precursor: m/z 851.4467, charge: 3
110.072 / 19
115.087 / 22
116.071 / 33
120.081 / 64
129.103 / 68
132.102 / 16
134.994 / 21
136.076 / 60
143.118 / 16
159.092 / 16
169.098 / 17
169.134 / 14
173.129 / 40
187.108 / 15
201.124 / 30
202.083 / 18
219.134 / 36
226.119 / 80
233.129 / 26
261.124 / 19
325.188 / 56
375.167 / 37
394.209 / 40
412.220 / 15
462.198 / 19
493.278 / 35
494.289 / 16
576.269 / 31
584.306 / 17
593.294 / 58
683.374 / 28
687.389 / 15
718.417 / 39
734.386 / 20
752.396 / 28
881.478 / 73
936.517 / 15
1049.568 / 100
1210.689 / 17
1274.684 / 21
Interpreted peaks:
mz,ion
132.102,y1
219.134,y2
593.294,y5
718.417,b6
881.478,b7
1049.568,b9
1274.684,b11
201.124,y2-H2O
576.269,y5-NH3
169.098,internal PA
187.108,internal VS
202.083,internal NS
226.119,internal PQ
233.129,internal YP-CO
261.124,internal YP
325.188,internal PQV
375.167,internal PYN
394.209,internal PAPQ
412.220,internal PQVS
462.198,internal PYNS
493.278,internal PAPQV
584.306,internal PQVSTA
120.081,imm. F
136.076,imm. Y
Proposed sequence: KLEFSIYPAPQVSTAVVEPYNSI (prob. 90%)
Formula: C119H182N26O36
Monoisotopic mass: 2551.3210 Da
Mass error: -1.1 ppm
Matched intensity: 70%
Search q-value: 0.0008
Observed mass: 2551.318 Da
Stretches of unproven order: K1-I6, P8-A9, P10-Q11, V12-E18, P19-N21

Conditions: Species listed for the study: Escherichia coli and Homo sapiens. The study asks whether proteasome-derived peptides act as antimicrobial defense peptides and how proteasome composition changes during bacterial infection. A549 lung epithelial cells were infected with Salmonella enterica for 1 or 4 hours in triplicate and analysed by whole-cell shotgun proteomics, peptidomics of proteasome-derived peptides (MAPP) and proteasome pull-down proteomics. Sample details: strain: A549; material: cells. The peptides were not produced by a protease digestion step. Run on Orbitrap Exploris 480, fragmented with HCD.